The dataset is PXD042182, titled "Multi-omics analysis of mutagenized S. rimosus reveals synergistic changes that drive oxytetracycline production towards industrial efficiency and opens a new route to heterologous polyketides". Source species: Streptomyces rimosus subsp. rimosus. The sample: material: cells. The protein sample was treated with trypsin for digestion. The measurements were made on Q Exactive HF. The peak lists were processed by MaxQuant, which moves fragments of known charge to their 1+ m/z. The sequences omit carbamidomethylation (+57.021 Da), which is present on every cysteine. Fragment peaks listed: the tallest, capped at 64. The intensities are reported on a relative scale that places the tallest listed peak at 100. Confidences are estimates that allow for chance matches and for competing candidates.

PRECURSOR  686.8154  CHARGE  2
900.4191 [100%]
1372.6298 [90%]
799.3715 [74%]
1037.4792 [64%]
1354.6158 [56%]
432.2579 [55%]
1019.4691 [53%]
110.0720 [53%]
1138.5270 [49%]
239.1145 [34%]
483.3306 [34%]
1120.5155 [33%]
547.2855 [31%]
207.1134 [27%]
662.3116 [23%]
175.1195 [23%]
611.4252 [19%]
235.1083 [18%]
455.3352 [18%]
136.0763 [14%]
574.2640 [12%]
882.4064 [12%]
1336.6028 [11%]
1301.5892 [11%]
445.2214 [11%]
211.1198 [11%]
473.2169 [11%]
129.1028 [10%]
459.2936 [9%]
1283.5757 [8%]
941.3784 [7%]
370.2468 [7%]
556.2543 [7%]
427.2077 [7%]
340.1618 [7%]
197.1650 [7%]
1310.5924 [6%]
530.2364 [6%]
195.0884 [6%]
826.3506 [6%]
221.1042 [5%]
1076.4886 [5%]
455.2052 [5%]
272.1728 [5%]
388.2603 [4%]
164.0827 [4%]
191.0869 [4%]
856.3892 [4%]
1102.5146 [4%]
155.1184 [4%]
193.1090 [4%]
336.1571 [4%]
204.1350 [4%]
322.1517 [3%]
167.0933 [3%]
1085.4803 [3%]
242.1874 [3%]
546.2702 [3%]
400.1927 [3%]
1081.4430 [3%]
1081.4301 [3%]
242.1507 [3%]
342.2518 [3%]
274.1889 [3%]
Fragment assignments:
175.1195	y1
274.1889	y2
432.2579	y4
547.2855	y5
662.3116	y6
799.3715	y7
400.1927	y7²⁺
900.4191	y8
1037.4792	y9
1138.5270	y10
1301.5892	y11
235.1083	b2
336.1571	b3
473.2169	b4
574.2640	b5
826.3506	b7
941.3784	b8
882.4064	y8-H2O
1019.4691	y9-H2O
1120.5155	y10-H2O
1283.5757	y11-H2O
455.2052	b4-H2O
556.2543	b5-H2O
1081.4301	b10-H2O
207.1134	a2
445.2214	a4
546.2702	a5
1372.6298	p
211.1198	internal TH-CO
221.1042	internal TH-H2O
239.1145	internal TH
322.1517	internal THT-H2O
340.1618	internal THT
110.0720	Imm-H
136.0763	Imm-Y
Rank 1: AYTHTHDDGTVR (confidence 99%)
Modifications: none | Calculated mass: 1371.6167 Da | Mass error: -0.4 ppm | Share of listed intensity explained: 77% | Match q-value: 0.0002 | Protein: YbjN domain-containing protein (SRIMR7_20745, A0ABY3Z388) | Protein's organism: Streptomyces rimosus | Observed mass: 1371.616 Da